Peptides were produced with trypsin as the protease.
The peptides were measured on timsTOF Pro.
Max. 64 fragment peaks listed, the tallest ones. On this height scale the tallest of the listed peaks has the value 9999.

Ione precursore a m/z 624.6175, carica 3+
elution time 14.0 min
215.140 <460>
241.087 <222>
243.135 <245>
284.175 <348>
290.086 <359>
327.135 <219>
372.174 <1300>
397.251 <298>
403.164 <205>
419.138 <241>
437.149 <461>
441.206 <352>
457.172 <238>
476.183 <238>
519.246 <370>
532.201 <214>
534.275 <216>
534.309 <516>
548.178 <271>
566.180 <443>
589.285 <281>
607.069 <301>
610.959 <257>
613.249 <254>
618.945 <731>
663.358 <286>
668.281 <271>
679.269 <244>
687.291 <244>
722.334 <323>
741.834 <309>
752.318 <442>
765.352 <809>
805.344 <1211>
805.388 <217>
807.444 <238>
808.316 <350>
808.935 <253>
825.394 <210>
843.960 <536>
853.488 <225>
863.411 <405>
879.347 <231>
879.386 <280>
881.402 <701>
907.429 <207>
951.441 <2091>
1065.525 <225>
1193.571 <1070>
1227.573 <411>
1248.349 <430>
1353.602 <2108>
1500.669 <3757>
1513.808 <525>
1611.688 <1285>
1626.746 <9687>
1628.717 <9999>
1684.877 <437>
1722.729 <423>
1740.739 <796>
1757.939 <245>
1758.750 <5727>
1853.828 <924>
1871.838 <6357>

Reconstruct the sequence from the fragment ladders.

Neutral mass 1870.831 Da (precursor m/z 624.6175, 3+).

Reading the y ions from the C-terminus, with water plus a proton (19.018) as the start:
y2 284.175: +265.157 = a gap consistent with H + K
y3 397.251: +113.076 = L/I
y4 534.309: +137.058 = H
y5 663.358: +129.049 = E
y? 951.441: +288.083 = a gap consistent with C(+57.02) + Q
y? 1193.571: +242.130 = a gap consistent with E + L/I, or K + N
y? 1353.602: +160.031 = C(+57.02)
y? 1500.669: +147.067 = F
y? 1758.750: +258.081 = maybe E + E
Delta (MH+ - last y): 113.09 = L/I

b ions, from the N-terminus, starting at a proton (1.007):
b2 243.135: +242.128 = a gap consistent with E + L/I, or K + N
b3 372.174: +129.039 = E
b4 519.246: +147.072 = F
b5 679.269: +160.023 = C(+57.02)
b6 808.316: +129.047 = E

The complement of y 1758.750 lies 129.04 from b 243.135: E
The complement of y 951.441 lies 113.09 from b 808.316: L/I

These singly charged ions give only part of the sequence: LEEFC[+57.0215]EL{288.083}EHL{265.157}. Mass does not tell L from I, so L stands for either.

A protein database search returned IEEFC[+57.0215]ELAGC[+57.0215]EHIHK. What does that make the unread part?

288.083: AGC[+57.0215], 288.089 by calculation
265.157: HK, 265.154 by calculation
Its calculated mass is 1870.834 Da, and the precursor gives 1870.831.

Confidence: high, 99%
Ions assigned: y2 284.18, y3 397.25, y4 534.31, y5 663.36, y8 951.44, y10 1193.57, y11 1353.60, y12 1500.67, y14 1758.75, b2 243.14, b3 372.17, b4 519.25, b5 679.27, b6 808.32, y6-18 805.39, y12-18^2 741.83, y13-18 1611.69, y14-18 1740.74, a2 215.14, prec-17^3 618.95, prec 1871.84, internal C[+57.0215]EL 403.16, internal EFC[+57.0215]-18 419.14, internal EFC[+57.0215] 437.15